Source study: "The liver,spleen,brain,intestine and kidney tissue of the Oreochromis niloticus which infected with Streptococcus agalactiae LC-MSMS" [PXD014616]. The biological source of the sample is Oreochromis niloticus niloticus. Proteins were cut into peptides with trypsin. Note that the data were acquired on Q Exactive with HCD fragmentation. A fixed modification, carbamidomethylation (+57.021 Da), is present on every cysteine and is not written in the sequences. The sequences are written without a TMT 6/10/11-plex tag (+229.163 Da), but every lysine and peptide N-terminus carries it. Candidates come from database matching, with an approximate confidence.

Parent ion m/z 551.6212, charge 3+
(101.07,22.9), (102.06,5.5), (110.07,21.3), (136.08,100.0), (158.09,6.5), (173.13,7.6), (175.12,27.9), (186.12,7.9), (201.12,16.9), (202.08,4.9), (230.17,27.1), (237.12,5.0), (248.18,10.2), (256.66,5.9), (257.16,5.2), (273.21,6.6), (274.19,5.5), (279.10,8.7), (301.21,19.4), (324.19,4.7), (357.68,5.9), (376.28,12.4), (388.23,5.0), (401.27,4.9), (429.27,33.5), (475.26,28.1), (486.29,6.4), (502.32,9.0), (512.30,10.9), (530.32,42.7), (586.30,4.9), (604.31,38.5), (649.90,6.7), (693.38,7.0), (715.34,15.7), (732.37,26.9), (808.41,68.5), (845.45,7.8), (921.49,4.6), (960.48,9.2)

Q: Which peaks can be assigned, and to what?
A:
- Q immonium, 101.07
- E immonium, 102.06
- Y immonium, 136.08
- y1-17, 158.09
- y1, 175.12
- int(SN), 202.08
- tag ion, 230.17
- y2-17, 257.16
- a1, 273.21
- y2, 274.19
- int(YD), 279.10
- b1, 301.21
- y6-18^2, 357.68
- y3, 388.23
- a2, 401.27
- b2, 429.27
- y4, 475.26
- a3, 502.32
- b3-18, 512.30
- b3, 530.32
- y5-18, 586.30
- y5, 604.31
- b4, 693.38
- y6-17, 715.34
- y6, 732.37
- b5, 808.41
- y7, 845.45
- b6, 921.49
- y8, 960.48

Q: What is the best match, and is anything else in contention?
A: AQTYDLQESNVR 99%

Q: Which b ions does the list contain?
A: b1, b2, b3, b4, b5 and b6.

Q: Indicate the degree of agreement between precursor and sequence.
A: Theory gives m/z 551.6196; the error is then +3.0 ppm.

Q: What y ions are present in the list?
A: y1, y2, y3, y4, y5, y6, y7 and y8.